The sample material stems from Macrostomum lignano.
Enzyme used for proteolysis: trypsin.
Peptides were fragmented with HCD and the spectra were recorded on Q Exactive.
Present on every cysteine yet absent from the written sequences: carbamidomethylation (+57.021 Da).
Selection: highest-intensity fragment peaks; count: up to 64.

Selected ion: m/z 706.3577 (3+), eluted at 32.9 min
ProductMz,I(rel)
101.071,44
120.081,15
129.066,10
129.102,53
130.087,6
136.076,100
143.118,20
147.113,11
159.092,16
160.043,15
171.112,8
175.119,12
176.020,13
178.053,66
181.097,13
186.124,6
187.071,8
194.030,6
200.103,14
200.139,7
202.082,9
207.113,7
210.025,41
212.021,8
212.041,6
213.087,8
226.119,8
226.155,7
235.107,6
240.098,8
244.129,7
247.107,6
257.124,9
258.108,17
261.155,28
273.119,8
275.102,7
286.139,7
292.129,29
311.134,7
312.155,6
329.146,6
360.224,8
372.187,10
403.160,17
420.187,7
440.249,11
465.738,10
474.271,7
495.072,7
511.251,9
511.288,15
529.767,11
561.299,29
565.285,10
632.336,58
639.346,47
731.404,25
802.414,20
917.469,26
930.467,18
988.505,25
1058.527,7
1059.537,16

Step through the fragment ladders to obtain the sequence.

The precursor m/z of 706.3577 at charge 3+ translates to a neutral mass of 2116.051 Da.

The y ladder begins at 19.018 (water plus a proton) and is read from the C-terminus:
y1 147.113: +128.095 = K
y2 261.155: +114.042 = N
y3 360.224: +99.069 = V
y4 474.271: +114.047 = N
y5 561.299: +87.028 = S
y6 632.336: +71.037 = A
y7 731.404: +99.068 = V
y? 917.469: +186.065 = a gap that fits W, or A + D, or E + G (order open)
y? 988.505: +71.036 = A
y? 1059.537: +71.032 = A
Gap from the last y ion to MH+: 1057.52 = a gap, left open

The b ions, taken from the N-terminus, build up from a proton (1.007):
b2 226.155: +225.148 = a gap that fits K + P (order open)
b4 440.249: +214.094 = a gap that fits D + V (order open)
b5 511.288: +71.039 = A
b6 639.346: +128.058 = Q
b7 802.414: +163.068 = Y
b8 930.467: +128.053 = Q
b9 1058.527: +128.060 = Q

Together the steps give <225.148><214.094>AQYQQAA<186.065>VASNVNK, with each open stretch written as its mass.

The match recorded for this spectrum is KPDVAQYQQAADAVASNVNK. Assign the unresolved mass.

225.148: KP, 225.148 by calculation
214.094: DV, 214.095 by calculation
186.065: DA, 186.064 by calculation
Its calculated mass is 2116.055 Da, and the precursor gives 2116.051.

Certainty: very high, 99%
Fragment ions:
147.113,y1
261.155,y2
360.224,y3
474.271,y4
561.299,y5
632.336,y6
731.404,y7
917.469,y9
988.505,y10
1059.537,y11
226.155,b2
440.249,b4
511.288,b5
639.346,b6
802.414,b7
930.467,b8
465.738,b8^2
1058.527,b9
529.767,b9^2
565.285,b10^2
129.102,y1-18
130.087,y1-17
244.129,y2-17
143.118,int VA-28
171.112,int VA
187.071,int AD
200.103,int AQ
202.082,int SN
213.087,int PD
257.124,int QQ
258.108,int AAD
273.119,int ASN
286.139,int DVA
292.129,int QY
312.155,int PDV
329.146,int AADA
372.187,int VASN
420.187,int QYQ
511.251,int PDVAQ
101.071,Q immonium
136.076,Y immonium